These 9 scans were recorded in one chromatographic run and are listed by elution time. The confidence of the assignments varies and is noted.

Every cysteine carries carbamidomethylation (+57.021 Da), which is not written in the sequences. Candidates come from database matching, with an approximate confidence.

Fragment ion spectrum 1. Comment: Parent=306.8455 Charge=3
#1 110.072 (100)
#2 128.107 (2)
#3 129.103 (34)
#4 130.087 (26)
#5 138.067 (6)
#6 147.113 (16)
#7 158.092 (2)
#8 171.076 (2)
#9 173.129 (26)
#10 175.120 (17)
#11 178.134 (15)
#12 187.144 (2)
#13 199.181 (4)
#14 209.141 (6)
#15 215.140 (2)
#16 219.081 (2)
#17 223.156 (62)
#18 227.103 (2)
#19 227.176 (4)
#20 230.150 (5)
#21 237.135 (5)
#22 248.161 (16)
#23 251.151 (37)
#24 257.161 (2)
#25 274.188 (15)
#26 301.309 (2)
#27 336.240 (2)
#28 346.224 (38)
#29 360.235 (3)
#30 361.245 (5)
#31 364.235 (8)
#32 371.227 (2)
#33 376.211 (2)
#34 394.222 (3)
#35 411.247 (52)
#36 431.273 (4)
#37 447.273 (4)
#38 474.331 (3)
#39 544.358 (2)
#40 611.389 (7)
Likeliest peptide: KDMLAGKR, probability 90%
Precursor error: +3.3 ppm
Order taken from the database: K1-M3, G6-K7
Matched peaks:
175.120 y1
360.235 y3
431.273 y4
544.358 y5
158.092 y1-NH3
227.103 b2-NH3

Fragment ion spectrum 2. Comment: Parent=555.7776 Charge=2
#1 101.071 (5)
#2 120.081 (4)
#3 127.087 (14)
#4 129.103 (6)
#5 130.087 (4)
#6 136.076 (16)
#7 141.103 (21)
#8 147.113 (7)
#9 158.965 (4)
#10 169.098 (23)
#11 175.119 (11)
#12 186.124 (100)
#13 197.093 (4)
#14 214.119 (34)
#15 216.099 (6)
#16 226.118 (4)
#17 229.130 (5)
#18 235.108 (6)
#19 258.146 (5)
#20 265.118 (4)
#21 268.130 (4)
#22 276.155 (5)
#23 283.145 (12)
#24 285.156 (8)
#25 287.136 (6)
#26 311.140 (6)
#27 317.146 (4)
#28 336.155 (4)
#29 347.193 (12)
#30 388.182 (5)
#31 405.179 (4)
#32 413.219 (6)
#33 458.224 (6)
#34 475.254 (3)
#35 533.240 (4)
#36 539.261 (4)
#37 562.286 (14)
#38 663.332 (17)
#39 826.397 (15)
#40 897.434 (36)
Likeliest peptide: NVAYTSQAEK, probability 99%
Precursor error: +4.8 ppm
Order taken from the database: N1-V2
Matched peaks:
147.113 y1
276.155 y2
347.193 y3
475.254 y4
562.286 y5
663.332 y6
826.397 y7
897.434 y8
214.119 b2
285.156 b3
129.103 y1-H2O
130.087 y1-NH3
258.146 y2-H2O
458.224 y4-NH3
197.093 b2-NH3
268.130 b3-NH3
186.124 a2
216.099 internal SQ
235.108 internal AY
265.118 internal YT
287.136 internal SQA
317.146 internal TSQ
336.155 internal AYT
388.182 internal TSQA
101.071 imm. Q
136.076 imm. Y

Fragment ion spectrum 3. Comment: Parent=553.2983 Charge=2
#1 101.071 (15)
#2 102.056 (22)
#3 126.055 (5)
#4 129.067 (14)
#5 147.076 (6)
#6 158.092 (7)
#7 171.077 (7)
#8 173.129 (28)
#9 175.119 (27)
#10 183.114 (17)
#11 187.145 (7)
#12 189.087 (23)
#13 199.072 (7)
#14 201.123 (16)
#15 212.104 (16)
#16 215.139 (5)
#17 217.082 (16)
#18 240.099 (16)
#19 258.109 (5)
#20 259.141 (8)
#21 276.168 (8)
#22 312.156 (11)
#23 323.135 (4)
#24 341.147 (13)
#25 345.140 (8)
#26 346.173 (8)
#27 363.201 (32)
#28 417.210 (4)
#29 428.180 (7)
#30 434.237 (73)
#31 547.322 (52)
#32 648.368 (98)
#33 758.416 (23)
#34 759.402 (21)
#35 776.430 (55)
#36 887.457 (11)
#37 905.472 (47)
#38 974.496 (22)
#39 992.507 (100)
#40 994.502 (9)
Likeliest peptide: ISEQTLASTR, probability 99%
Precursor error: +4.1 ppm
Order taken from the database: none
Matched peaks:
175.119 y1
276.168 y2
363.201 y3
434.237 y4
547.322 y5
648.368 y6
776.430 y7
905.472 y8
992.507 y9
201.123 b2
158.092 y1-NH3
259.141 y2-NH3
346.173 y3-NH3
417.210 y4-NH3
758.416 y7-H2O
759.402 y7-NH3
887.457 y8-H2O
974.496 y9-H2O
183.114 b2-H2O
312.156 b3-H2O
173.129 a2
171.077 internal ST-H2O
187.145 internal TL-CO
189.087 internal ST
199.072 internal SE-H2O
215.139 internal TL
217.082 internal SE
240.099 internal EQ-H2O
258.109 internal EQ
345.140 internal SEQ
101.071 imm. Q
102.056 imm. E

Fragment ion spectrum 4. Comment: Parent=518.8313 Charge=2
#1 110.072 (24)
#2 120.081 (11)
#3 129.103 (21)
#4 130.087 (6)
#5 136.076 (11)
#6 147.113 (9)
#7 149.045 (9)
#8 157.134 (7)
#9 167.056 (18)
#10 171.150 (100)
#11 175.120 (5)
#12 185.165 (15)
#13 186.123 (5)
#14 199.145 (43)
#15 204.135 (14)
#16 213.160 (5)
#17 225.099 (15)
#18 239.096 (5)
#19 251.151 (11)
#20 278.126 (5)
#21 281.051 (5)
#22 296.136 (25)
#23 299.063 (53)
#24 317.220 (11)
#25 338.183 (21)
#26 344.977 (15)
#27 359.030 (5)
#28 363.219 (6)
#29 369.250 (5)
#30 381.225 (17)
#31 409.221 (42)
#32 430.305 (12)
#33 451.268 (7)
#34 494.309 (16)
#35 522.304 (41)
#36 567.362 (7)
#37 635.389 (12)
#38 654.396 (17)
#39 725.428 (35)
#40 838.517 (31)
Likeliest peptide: VVIASHLLGK, probability 99%
Precursor error: +3.8 ppm
Order taken from the database: none
Matched peaks:
147.113 y1
204.135 y2
317.220 y3
430.305 y4
567.362 y5
654.396 y6
725.428 y7
363.219 y7^2
838.517 y8
199.145 b2
129.103 y1-H2O
130.087 y1-NH3
186.123 y2-H2O
171.150 a2
185.165 internal VI-CO
213.160 internal VI
225.099 internal SH
251.151 internal HL
278.126 internal ASH-H2O
296.136 internal ASH
338.183 internal SHL
409.221 internal IASH
451.268 internal SHLL
110.072 imm. H

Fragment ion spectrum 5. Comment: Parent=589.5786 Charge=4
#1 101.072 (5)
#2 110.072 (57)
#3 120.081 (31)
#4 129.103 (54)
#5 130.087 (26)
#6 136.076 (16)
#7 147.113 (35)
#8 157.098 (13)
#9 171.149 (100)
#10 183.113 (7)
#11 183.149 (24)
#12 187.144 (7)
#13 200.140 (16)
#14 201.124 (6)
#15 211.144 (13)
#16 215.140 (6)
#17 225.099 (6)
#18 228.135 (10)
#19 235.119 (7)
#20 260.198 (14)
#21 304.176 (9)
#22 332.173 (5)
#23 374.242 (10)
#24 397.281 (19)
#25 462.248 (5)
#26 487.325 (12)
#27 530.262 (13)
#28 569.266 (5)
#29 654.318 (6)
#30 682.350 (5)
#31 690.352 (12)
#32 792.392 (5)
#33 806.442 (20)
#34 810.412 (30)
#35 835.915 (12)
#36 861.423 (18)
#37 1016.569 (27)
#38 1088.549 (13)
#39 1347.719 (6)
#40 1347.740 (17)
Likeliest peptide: VVGVSSHTIQPPHPIFGDINIK, probability 90%
Precursor error: +4.5 ppm
Order taken from the database: V1-Q10, P11-I15, F16-D18
Matched peaks:
147.113 y1
260.198 y2
374.242 y3
487.325 y4
806.442 y7
1347.740 y12
129.103 y1-H2O
130.087 y1-NH3
171.149 a2
157.098 internal VG
183.149 internal PI-CO
187.144 internal TI-CO
200.140 internal IN-CO
211.144 internal PI
215.140 internal TI
225.099 internal SH
228.135 internal IN
235.119 internal PH
332.173 internal PPH
530.262 internal PIFGD
101.072 imm. Q
110.072 imm. H
120.081 imm. F

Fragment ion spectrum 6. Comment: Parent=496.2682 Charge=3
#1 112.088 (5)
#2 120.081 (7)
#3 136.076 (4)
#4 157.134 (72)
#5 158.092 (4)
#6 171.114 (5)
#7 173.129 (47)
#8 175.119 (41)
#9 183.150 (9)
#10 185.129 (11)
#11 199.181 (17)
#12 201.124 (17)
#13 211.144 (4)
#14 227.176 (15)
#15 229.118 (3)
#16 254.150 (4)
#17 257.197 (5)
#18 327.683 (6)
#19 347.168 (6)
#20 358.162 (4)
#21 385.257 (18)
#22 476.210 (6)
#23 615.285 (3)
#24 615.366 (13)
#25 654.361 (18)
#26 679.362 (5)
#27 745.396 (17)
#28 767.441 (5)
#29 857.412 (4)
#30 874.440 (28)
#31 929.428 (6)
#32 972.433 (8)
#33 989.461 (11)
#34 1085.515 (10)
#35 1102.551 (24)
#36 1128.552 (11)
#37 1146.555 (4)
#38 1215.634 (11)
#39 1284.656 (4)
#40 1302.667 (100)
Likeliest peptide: AISILDEIREGDR, probability 99%
Precursor error: +2.7 ppm
Order taken from the database: A1-I2, I8-R9, G11-D12
Matched peaks:
175.119 y1
347.168 y3
476.210 y4
745.396 y6
874.440 y7
989.461 y8
1102.551 y9
1215.634 y10
1302.667 y11
185.129 b2
158.092 y1-NH3
615.285 y5-NH3
857.412 y7-NH3
972.433 y8-NH3
1085.515 y9-NH3
1284.656 y11-H2O
254.150 b3-H2O
157.134 a2
173.129 internal IS-CO
199.181 internal IL-CO
201.124 internal IS
227.176 internal IL
229.118 internal LD
358.162 internal LDE
112.088 imm. R-NH3

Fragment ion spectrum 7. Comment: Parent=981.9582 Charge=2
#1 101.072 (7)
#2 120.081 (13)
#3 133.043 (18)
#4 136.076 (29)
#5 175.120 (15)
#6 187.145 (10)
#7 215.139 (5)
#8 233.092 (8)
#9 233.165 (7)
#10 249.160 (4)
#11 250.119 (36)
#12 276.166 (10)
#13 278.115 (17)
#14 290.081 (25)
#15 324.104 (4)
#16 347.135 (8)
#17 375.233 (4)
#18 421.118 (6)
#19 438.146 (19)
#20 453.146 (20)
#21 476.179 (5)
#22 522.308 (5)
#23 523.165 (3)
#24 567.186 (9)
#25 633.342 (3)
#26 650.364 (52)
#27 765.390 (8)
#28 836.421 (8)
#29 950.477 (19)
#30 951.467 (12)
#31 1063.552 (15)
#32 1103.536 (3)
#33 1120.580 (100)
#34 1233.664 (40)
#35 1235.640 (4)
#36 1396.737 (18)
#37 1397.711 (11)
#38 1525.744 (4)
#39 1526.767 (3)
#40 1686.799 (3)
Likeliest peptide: NYCEYLGLNADQFVTR, probability 99%
Precursor error: +3.9 ppm
Order taken from the database: N1-Y2
Matched peaks:
175.120 y1
276.166 y2
375.233 y3
522.308 y4
650.364 y5
765.390 y6
836.421 y7
950.477 y8
1063.552 y9
1120.580 y10
1233.664 y11
1396.737 y12
1525.744 y13
278.115 b2
438.146 b3
567.186 b4
633.342 y5-NH3
1103.536 y10-NH3
421.118 b3-NH3
250.119 a2
290.081 internal CE
324.104 internal YC
453.146 internal YCE
101.072 imm. Q
120.081 imm. F
133.043 imm. C(cam)
136.076 imm. Y

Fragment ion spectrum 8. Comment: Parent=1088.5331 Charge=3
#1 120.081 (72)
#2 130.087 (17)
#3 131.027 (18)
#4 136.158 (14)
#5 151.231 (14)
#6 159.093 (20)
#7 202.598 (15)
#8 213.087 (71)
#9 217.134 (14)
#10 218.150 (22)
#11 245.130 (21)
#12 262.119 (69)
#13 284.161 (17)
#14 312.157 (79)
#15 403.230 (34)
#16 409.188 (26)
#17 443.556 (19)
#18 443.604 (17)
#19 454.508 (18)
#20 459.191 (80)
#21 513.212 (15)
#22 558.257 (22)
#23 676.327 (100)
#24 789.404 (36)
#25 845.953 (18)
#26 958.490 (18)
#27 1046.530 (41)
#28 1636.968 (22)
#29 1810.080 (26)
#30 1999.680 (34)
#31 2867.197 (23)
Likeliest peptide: FNFLYGDVFPIPDVMVSEM(+15.99)GSLIGTDGQAK, probability 40% / FNFLYGDVFPIPDVM(+15.99)VSEMGSLIGTDGQAK, probability 20%
Too few site-determining ions to place the modification firmly.
Matched peaks for the leading candidate:
218.150 y2
403.230 y4
676.327 y7
789.404 y8
262.119 b2
409.188 b3
130.087 y1-NH3
213.087 internal PD
217.134 internal FP-CO
245.130 internal FP
312.157 internal PDV
120.081 imm. F

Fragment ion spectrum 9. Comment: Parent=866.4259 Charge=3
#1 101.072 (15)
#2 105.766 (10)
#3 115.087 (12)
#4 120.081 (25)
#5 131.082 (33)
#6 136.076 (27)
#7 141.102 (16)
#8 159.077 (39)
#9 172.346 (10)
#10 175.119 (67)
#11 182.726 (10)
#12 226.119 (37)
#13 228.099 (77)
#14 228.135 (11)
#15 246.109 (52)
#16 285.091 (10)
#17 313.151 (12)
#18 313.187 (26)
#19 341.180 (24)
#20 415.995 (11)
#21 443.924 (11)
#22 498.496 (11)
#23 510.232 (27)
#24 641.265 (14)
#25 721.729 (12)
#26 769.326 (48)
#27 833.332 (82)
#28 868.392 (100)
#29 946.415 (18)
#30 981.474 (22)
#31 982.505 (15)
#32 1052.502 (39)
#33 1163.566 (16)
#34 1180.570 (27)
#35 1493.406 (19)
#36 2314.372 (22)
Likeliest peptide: SASIPQSEFEDIIQALVQMGYDR, probability 90%
Precursor error: +3.1 ppm
Order taken from the database: S1-A2, I4-I13, G20-D22
Matched peaks:
175.119 y1
510.232 y4
641.265 y5
769.326 y6
868.392 y7
981.474 y8
1052.502 y9
1180.570 y10
159.077 b2
246.109 b3
1163.566 y10-NH3
228.099 b3-H2O
341.180 b4-H2O
131.082 a2
226.119 internal PQ
228.135 internal VQ
313.151 internal PQS
313.187 internal IQA
101.072 imm. Q
120.081 imm. F
136.076 imm. Y

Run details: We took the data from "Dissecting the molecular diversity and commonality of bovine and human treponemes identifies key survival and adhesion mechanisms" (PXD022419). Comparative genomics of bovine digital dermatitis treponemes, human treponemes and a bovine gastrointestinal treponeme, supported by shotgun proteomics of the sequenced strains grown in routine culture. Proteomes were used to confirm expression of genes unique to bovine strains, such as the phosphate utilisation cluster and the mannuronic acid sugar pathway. Conditions of this sample: material: cell pellet. Digestion of the proteins employed trypsin. Which instrument? Q Exactive.